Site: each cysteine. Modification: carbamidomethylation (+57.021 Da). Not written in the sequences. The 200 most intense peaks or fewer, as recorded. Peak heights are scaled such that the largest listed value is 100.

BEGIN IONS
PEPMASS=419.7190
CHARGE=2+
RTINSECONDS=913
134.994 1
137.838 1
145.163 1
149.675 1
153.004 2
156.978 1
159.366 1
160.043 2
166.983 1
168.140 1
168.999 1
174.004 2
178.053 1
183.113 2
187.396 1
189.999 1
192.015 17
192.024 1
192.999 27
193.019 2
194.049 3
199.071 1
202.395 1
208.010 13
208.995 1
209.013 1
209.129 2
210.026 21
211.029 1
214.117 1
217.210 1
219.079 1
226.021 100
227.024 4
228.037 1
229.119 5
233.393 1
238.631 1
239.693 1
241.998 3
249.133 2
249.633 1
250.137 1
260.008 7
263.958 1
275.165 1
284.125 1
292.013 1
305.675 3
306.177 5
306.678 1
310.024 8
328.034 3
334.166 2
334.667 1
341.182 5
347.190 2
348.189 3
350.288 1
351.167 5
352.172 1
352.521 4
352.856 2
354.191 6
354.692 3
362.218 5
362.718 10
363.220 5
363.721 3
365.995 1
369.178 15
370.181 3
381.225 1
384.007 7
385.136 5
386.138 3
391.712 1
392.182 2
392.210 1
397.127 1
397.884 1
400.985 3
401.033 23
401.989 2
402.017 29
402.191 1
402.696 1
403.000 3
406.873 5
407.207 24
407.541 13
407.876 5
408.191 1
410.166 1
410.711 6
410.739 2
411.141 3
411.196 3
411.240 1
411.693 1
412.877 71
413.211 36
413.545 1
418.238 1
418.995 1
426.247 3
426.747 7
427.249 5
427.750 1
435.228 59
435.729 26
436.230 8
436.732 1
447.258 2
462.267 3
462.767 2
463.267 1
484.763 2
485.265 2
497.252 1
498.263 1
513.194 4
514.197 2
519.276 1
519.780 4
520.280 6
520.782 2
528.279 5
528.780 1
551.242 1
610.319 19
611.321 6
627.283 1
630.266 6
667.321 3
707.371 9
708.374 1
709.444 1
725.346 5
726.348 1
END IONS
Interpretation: IDYVSGGK
Probability correct: 90%
Modified residues: none | Precursor mass error: +0.3 ppm | Explained intensity: 6% | Observed mass: 837.423 Da | Order taken from the database: S5-K8
Explained peaks: b2 = 229.119, y4 = 348.189, b3 = 392.182, parent-H2O++ = 410.711, y5 = 447.258, y6 = 610.319, y6 isotope = 611.321, y7 = 725.346, y7 isotope = 726.348

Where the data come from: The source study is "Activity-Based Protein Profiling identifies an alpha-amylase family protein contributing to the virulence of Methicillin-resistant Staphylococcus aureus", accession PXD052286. organism=Staphylococcus aureus. The sample was digested using trypsin. The measurements used LTQ Orbitrap as the mass spectrometer and CID for fragmentation.